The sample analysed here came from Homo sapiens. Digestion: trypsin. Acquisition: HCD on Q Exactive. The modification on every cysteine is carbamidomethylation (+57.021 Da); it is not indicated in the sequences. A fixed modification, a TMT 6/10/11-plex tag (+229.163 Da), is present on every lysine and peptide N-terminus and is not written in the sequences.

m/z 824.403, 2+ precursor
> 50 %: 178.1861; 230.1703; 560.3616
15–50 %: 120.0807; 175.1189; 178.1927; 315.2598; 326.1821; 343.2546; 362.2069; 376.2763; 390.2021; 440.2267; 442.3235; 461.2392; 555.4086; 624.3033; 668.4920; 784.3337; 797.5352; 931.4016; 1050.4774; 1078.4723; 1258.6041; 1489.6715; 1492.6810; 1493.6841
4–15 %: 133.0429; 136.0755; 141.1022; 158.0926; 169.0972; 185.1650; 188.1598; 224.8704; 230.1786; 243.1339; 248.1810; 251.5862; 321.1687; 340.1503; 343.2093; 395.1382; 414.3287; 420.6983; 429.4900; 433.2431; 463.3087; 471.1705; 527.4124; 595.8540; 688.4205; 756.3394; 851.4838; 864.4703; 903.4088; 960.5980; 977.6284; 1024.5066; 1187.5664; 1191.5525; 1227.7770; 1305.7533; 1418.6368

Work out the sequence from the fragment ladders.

Neutral precursor mass: 1646.791 Da, from m/z 824.403 at charge 2+.

y fragments, read from the C-terminus, starting with one water and one proton (19.018):
y1 175.1189: +156.1011 = R
y3 343.2093: +168.0904 = a gap consistent with A + P
y ion 864.4703: +521.2610 = a gap, not read here
y ion 1024.5066: +160.0363 = C(+57.02)
y ion 1187.5664: +163.0598 = Y
y ion 1258.6041: +71.0377 = A
Interval from the last y ion to the full peptide (MH+): 389.19 = C(+57.02) with the terminal +229.16

b series, read from the N-terminus, starting from a proton (1.007):
b1 390.2021: +389.1948 = C(+57.02) with the terminal +229.16
b2 461.2392: +71.0371 = A
b3 624.3033: +163.0641 = Y
b4 784.3337: +160.0304 = C(+57.02)
b5 931.4016: +147.0679 = F
b6 1078.4723: +147.0707 = F
b7 1191.5525: +113.0802 = L/I

From b 1191.5525, y 343.2093 and the neutral mass: 114.04 = N

What the steps support is CAYCFFLN{168.0904}R; they leave the rest open. L = Leu or Ile.

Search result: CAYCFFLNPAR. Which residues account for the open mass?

168.0904: PA, 168.090 by calculation
Calculated mass 1646.790 Da; observed 1646.791 Da.

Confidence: high, 99%
Assigned peaks: immonium F at 120.0807 | immonium C(cam) at 133.0429 | immonium Y at 136.0755 | y1-NH3 at 158.0926 | y1 at 175.1189 | tag ion at 230.1703 | y3-NH3 at 326.1821 | y3 at 343.2093 | a1 at 362.2069 | b1 at 390.2021 | AYC internal at 395.1382 | a2 at 433.2431 | y4-NH3 at 440.2267 | b2 at 461.2392 | YCF internal at 471.1705 | b3 at 624.3033 | a4 at 756.3394 | b4 at 784.3337 | y7 at 864.4703 | a5 at 903.4088 | b5 at 931.4016 | y8 at 1024.5066 | a6 at 1050.4774 | b6 at 1078.4723 | y9 at 1187.5664 | b7 at 1191.5525 | y10 at 1258.6041
Looks chimeric with: IVILEYQPSK (2+), giving y1 at 376.2763 | b2 at 442.3235 | y2 at 463.3087 | b3 at 555.4086 | y3 at 560.3616 | b4 at 668.4920 | y4 at 688.4205 | b5 at 797.5352 | y5 at 851.4838 | b6 at 960.5980